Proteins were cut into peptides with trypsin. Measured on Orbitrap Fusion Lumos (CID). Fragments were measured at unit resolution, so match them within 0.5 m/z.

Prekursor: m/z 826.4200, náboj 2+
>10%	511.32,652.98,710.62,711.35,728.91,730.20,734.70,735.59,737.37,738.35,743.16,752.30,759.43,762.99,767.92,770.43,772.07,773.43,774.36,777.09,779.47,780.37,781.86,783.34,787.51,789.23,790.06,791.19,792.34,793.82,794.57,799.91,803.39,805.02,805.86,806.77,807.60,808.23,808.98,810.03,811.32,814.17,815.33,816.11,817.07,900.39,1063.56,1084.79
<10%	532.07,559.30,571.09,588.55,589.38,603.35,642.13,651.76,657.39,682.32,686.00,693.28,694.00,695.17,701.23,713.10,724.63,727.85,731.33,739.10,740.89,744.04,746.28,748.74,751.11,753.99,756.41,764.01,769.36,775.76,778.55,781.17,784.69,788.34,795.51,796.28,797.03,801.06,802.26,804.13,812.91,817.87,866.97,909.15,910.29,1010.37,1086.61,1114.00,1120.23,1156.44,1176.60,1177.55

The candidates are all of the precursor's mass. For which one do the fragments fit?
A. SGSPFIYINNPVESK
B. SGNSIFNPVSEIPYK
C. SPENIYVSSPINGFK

Answer: A (SGSPFIYINNPVESK).

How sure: high, 99%
Annotated peaks: 559.30: y5, 589.38: b6, 752.30: b7, 787.51: y7, 788.34: y7 M+1, 900.39: y8, 1063.56: y9, 1176.60: y10, 1177.55: y10 M+1